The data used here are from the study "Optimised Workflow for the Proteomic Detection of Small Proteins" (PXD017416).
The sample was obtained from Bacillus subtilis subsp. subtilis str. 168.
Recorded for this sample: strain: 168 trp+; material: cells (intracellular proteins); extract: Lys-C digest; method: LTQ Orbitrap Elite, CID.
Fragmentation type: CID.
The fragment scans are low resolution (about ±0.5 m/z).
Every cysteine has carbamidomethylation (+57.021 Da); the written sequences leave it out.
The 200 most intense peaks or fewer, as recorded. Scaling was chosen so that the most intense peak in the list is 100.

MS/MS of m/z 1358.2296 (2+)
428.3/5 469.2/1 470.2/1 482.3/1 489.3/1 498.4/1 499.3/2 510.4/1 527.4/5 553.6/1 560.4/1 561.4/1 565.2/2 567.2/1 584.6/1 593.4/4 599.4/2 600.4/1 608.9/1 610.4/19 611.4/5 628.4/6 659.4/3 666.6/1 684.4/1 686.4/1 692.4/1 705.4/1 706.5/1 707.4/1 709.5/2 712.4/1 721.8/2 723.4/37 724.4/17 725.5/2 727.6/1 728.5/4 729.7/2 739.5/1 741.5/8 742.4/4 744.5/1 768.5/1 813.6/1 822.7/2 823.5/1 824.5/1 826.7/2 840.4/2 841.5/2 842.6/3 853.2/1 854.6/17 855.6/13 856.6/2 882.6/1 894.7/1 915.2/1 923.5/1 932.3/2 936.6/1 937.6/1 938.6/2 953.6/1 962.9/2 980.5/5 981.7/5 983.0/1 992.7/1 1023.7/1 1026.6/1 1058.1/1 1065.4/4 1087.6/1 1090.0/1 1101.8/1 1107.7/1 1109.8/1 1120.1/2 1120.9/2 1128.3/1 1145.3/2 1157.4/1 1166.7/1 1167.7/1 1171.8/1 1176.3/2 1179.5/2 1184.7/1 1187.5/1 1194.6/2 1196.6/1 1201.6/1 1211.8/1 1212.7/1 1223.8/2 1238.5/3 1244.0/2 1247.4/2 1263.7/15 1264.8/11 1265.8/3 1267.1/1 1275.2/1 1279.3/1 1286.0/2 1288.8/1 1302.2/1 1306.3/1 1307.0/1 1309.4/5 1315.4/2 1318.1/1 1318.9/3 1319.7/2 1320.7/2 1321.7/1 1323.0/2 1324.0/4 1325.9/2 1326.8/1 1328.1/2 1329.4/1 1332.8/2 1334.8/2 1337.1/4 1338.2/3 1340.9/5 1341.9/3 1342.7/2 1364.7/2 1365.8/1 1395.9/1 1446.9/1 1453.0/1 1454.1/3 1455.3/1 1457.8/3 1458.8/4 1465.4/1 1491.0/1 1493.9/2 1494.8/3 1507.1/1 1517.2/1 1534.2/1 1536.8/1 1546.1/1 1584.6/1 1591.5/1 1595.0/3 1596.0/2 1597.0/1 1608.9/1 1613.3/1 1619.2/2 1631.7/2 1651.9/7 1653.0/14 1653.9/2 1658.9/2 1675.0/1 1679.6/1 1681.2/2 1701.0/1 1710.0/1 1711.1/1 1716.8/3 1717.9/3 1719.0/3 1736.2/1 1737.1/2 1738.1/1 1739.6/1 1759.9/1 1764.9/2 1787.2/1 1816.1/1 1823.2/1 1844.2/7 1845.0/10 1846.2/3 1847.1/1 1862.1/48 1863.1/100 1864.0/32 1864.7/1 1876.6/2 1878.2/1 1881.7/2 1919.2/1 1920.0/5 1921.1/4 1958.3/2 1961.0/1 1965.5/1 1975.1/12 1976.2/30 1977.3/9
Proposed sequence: no reliable match
Measured neutral mass: 2714.445 Da